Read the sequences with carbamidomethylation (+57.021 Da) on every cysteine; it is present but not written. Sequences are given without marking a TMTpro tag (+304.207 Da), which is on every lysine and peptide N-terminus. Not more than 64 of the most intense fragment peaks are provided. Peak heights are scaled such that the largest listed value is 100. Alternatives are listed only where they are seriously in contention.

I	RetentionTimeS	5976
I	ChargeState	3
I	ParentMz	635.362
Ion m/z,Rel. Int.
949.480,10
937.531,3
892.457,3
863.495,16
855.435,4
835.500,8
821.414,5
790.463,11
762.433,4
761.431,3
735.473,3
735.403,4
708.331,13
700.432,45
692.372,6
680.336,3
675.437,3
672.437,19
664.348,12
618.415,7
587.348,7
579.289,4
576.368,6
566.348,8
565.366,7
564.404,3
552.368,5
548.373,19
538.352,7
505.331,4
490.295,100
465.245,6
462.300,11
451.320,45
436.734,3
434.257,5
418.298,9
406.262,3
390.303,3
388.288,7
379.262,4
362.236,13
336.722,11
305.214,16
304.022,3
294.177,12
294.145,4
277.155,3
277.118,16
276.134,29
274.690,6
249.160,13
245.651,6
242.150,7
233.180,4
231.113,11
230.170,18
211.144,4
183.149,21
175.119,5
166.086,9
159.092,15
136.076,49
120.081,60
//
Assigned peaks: 120.081: imm. F, 451.320: y1, 548.373: y2, 305.214: whole tag, 664.348: b3, 949.480: b6, 274.690: y2++, 434.257: b1, 892.457: b5, 406.262: a1
Interpretation: ETEIN(deam)GFLFPK (98%)
PTMs: deamidation on N5; Calculated monoisotopic mass: 1903.0588 Da; Bonds covered: 6 of 10; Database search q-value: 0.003; Measured neutral mass: 1903.064 Da; Stretches of unproven order: T2-E3, I4-N5, F7-F9

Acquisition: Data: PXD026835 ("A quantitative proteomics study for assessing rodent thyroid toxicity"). Organism(s): Rattus norvegicus. The sample: strain: Wistar (RjHan:WI), male; material: liver; fraction: 1. Enzymatic digestion was performed using trypsin. Spectra were recorded on Q Exactive HF using HCD fragmentation.